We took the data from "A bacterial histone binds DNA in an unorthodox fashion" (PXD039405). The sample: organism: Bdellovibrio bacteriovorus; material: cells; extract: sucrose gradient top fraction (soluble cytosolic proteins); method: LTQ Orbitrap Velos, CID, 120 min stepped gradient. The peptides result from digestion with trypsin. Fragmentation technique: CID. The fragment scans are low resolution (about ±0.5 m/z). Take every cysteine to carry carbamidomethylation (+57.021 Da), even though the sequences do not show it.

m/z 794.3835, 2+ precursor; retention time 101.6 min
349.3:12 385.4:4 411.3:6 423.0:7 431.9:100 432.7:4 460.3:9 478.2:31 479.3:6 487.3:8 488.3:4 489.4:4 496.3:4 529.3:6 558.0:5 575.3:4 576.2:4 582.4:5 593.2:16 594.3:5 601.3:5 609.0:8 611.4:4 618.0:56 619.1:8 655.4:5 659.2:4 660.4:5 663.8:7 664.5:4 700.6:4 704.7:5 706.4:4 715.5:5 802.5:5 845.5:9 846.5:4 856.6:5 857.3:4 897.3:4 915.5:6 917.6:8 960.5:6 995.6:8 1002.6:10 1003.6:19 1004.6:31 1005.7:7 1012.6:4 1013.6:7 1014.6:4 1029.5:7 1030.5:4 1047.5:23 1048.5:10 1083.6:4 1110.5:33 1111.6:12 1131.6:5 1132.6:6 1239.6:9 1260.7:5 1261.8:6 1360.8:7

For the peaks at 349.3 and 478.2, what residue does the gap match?
The residue matching the gap of 128.9 is glutamate (E), residue mass 129.0.

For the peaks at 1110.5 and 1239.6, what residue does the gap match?
A difference of 129.1 is observed; it matches glutamate (E), residue mass 129.0.

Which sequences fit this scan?
(-17.03)-QIEGISDIRDESSR (99%)

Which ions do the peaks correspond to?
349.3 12 y_3
385.4 4 ?
411.3 6 b_4
423.0 7 ?
431.9 100 y_7 2+
432.7 4 ?
460.3 9 y_4-H2O
478.2 31 y_4
479.3 6 y_4 13C
487.3 8 ?
488.3 4 ?
489.4 4 ?
496.3 4 a_5
529.3 6 ?
558.0 5 ?
575.3 4 y_5-H2O
576.2 4 ?
582.4 5 ?
593.2 16 y_5
594.3 5 ?
601.3 5 ?
609.0 8 y_11-H2O 2+
611.4 4 b_6
618.0 56 y_11 2+
619.1 8 ?
655.4 5 ?
659.2 4 ?
660.4 5 ?
663.8 7 ?
664.5 4 ?
700.6 4 ?
704.7 5 ?
706.4 4 ?
715.5 5 ?
802.5 5 ?
845.5 9 ?
846.5 4 ?
856.6 5 ?
857.3 4 ?
897.3 4 ?
915.5 6 ?
917.6 8 ?
960.5 6 y_8-NH3
995.6 8 b_9
1002.6 10 ?
1003.6 19 ?
1004.6 31 ?
1005.7 7 ?
1012.6 4 ?
1013.6 7 ?
1014.6 4 ?
1029.5 7 ?
1030.5 4 ?
1047.5 23 y_9-NH3
1048.5 10 y_9-NH3 13C
1083.6 4 ?
1110.5 33 b_10
1111.6 12 b_10 13C
1131.6 5 ?
1132.6 6 ?
1239.6 9 b_11
1260.7 5 ?
1261.8 6 ?
1360.8 7 ?

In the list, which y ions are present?
y3, y4, y5, y7 and y11.

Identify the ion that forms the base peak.
Ion y_7 2+ is the peak at m/z 431.9: the last 7 residues (IRDESSR), charge 2+.

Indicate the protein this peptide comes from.
DNA gyrase subunit A (gyrA, A0A150WQX8, Bdellovibrio bacteriovorus), residues 285 to 298.

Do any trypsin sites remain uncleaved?
1, located after R9.